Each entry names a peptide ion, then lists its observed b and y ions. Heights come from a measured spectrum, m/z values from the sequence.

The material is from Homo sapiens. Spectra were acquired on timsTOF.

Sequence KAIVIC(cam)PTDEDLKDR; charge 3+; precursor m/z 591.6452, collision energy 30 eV
200.139 44 b2
290.146 57 y2
313.223 47 b3
388.201 26 y6²⁺
412.292 26 b4
418.241 40 y3
445.714 48 y7²⁺
525.376 61 b5
531.325 38 y4
544.765 47 y9²⁺
624.780 57 y10²⁺
646.352 80 y5
681.322 98 y11²⁺
685.407 21 b6
730.856 33 y12²⁺
775.394 45 y6
787.398 24 y13²⁺
799.908 59 b14²⁺
822.917 42 y14²⁺
883.507 29 b8
890.421 27 y7
991.469 24 y8
998.534 87 b9
1088.522 40 y9
1242.604 32 b11
1248.552 100 y10

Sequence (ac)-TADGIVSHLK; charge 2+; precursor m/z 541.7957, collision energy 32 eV
215.103 43 b2
260.197 34 y2
330.130 31 b3
387.151 44 b4
397.256 31 y3
484.288 68 y4
500.235 39 b5
583.356 100 y5
599.304 21 b6
696.440 31 y6
753.462 36 y7
868.489 93 y8
936.479 35 b9
939.526 19 y9

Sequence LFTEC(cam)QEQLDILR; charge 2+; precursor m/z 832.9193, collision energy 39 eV
261.160 55 b2
288.203 83 y2
362.207 98 b3
401.287 74 y3
516.314 100 y4
629.398 50 y5
651.281 77 b5
757.457 41 y6
779.339 50 b6
886.499 89 y7
908.382 50 b7
1014.558 65 y8
1036.440 27 b8
1149.525 39 b9
1174.589 40 y9
1264.551 30 b10
1377.635 31 b11
1404.679 36 y11

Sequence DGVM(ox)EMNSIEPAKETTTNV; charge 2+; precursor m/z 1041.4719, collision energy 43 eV
333.177 46 y3
419.159 41 b4
434.225 100 y4
535.272 55 y5
548.202 46 b5
664.315 50 y6
679.243 27 b6
792.410 40 y7
793.286 83 b7
880.318 47 b8
960.500 43 y9
993.402 45 b9
1089.542 95 y10
1122.444 38 b10
1202.626 75 y11
1290.534 58 b12
1534.742 52 y14

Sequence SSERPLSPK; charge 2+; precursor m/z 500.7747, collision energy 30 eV
244.166 68 y2
331.198 68 y3
541.334 41 y5
670.352 100 b6
757.384 52 b7
826.478 18 y7
854.437 24 b8

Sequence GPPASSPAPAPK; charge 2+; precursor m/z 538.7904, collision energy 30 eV
244.166 10 y2
252.134 6 b3
315.203 3 y3
323.171 6 b4
410.203 12 b5
412.255 17 y4
483.293 9 y5
497.235 9 b6
580.345 29 y6
594.288 5 b7
665.325 4 b8
667.377 9 y7
754.409 29 y8
762.378 5 b9
825.446 16 y9
833.415 6 b10
922.499 100 y10

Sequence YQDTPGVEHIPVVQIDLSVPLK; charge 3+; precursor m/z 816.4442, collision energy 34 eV
292.129 50 b2
357.250 24 y3
407.156 34 b3
456.318 17 y4
508.204 52 b4
514.228 97 b9²⁺
543.350 43 y5
556.340 43 y10²⁺
570.770 37 b10²⁺
619.296 39 b11²⁺
654.400 41 y12²⁺
656.434 31 y6
668.830 73 b12²⁺
718.364 40 b13²⁺
761.346 41 b7
771.461 33 y7
779.472 41 y14²⁺
782.394 43 b14²⁺
838.936 75 b15²⁺
843.993 63 y15²⁺
884.545 22 y8
890.389 30 b8
896.449 53 b16²⁺
922.038 68 y17²⁺
970.564 100 y18²⁺
996.507 45 b18²⁺
1012.604 50 y9
1021.088 38 y19²⁺
1027.448 32 b9
1078.602 66 y20²⁺
1111.672 41 y10
1140.532 34 b10
1142.631 34 y21²⁺
1307.793 23 y12
1336.653 20 b12
1435.722 16 b13

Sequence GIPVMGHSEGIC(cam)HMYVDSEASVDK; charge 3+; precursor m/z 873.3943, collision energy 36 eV
448.240 57 y4
498.274 48 b5
519.277 35 y5
688.316 38 b13²⁺
692.355 16 b7
735.352 86 y7
753.836 71 b14²⁺
850.379 38 y8
855.877 100 y15²⁺
884.902 58 b16²⁺
942.416 63 b17²⁺
963.914 56 y17²⁺
1060.954 81 y19²⁺
1112.511 64 y10
1224.535 57 y22²⁺
1236.535 22 b23²⁺
1243.551 28 y11

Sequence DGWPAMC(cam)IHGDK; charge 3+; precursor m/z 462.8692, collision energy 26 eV
319.161 10 y3
359.135 12 b3
430.691 22 y7²⁺
456.220 16 y4
466.210 21 y8²⁺
514.736 100 y9²⁺
563.234 3 b10²⁺
569.304 10 y5
729.335 17 y6
860.375 17 y7
931.380 14 b8
931.412 22 y8
1028.465 11 y9

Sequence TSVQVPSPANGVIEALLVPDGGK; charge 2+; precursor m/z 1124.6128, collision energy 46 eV
288.155 28 b3
416.214 41 b4
473.235 100 y5
515.282 33 b5
572.304 21 y6
612.335 20 b6
685.388 20 y7
699.367 31 b7
867.457 28 b9
869.509 21 y9
981.500 18 b10
1038.521 19 b11
1111.636 34 y11
1137.590 37 b12
1250.674 41 b13
1450.754 15 b15

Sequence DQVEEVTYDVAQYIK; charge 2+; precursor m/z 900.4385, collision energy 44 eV
244.093 59 b2
343.161 35 b3
423.260 35 y3
472.204 75 b4
551.319 43 y4
601.246 100 b5
622.356 30 y5
700.315 32 b6
721.424 17 y6
801.362 18 b7
836.451 16 y7
999.515 17 y8
1100.562 15 y9
1178.521 27 b10
1199.631 18 y10
1249.558 21 b11
1328.673 14 y11
1457.716 36 y12
1556.784 11 y13

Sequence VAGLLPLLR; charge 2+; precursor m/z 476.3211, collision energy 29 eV
228.134 17 b3
288.203 9 y2
341.218 12 b4
401.287 7 y3
454.302 10 b5
498.340 88 y4
611.424 94 y5
724.508 26 y6
781.529 100 y7
852.567 60 y8